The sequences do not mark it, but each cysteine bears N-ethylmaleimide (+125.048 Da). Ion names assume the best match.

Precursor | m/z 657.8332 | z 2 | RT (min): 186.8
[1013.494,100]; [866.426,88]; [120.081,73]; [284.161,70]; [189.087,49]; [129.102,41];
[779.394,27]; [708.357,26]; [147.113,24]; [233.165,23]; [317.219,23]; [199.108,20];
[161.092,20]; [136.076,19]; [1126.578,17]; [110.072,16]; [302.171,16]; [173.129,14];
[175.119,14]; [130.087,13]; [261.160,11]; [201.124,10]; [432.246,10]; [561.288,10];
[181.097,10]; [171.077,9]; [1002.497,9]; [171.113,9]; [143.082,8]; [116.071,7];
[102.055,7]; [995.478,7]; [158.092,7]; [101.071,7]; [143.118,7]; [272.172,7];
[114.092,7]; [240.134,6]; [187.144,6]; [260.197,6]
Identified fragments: {"147.113": "y1 +K", "260.197": "y2 +I", "317.219": "y3 +G", "432.246": "y4 +D", "561.288": "y5 +E", "708.357": "y6 +F", "779.394": "y7 +A", "866.426": "y8 +S", "1013.494": "y9 +F", "1126.578": "y10 +I", "189.087": "b2 +TS", "302.171": "b3 +I", "129.102": "y1-H2O", "130.087": "y1-NH3", "995.478": "y9-H2O", "171.077": "b2-H2O", "284.161": "b3-H2O", "161.092": "a2", "143.118": "int GI-CO", "171.113": "int GI", "173.129": "int SI-CO", "201.124": "int SI", "233.165": "int IF-CO", "261.160": "int IF", "102.055": "imm(E)", "120.081": "imm(F)"}
Sequences that fit:
  TSIFSAFEDGIK (very strong, 99%)
Mods: none
Chemical formula: C60H91N13O20
Calculated monoisotopic mass: 1313.6503 Da
Share of listed intensity explained: 83%
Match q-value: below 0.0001

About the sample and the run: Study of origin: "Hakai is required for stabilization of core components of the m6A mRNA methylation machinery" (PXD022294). Taxonomy: Drosophila melanogaster. Digested with trypsin. Mass spectrometer: Q Exactive Plus. Fragmentation method: HCD.